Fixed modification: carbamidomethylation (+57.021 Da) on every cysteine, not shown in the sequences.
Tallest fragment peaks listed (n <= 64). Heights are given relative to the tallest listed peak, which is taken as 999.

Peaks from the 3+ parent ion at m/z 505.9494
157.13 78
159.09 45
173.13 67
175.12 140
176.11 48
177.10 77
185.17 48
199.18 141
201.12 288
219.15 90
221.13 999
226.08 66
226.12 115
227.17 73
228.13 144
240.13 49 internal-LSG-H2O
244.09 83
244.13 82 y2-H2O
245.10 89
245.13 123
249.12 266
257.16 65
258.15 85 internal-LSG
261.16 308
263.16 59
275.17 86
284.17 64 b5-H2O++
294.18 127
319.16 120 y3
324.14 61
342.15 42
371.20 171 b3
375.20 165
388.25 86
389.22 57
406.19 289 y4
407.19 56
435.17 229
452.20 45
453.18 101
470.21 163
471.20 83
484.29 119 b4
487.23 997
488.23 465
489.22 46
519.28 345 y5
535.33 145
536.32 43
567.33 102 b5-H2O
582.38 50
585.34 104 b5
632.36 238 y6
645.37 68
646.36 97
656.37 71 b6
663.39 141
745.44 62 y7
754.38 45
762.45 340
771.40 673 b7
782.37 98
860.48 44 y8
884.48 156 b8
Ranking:
1) RVDITADIILSGDK, probability 0.99
PTMs: none
Monoisotopic mass: 1514.8304 Da
Cleavages seen: 9 of 13
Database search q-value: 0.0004
Measured neutral mass: 1514.826 Da
Residues the ladder does not order: R1-D3, G12-K14
Further peaks fit a co-eluting peptide: TFVQFLQK, charge 2, m/z 505.79; its peaks: b2 249.12, y2 275.17, y3 388.25, y4 535.33, y5 663.39, y6 762.45

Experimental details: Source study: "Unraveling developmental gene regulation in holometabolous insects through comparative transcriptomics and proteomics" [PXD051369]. The material is from Bombyx mori. Sample details: material: whole animal; time: pupa, day 3 post-pupation; stage: pupa. Proteins were digested with trypsin. The peptide ions were fragmented by HCD; the mass spectrometer was Orbitrap Exploris 480.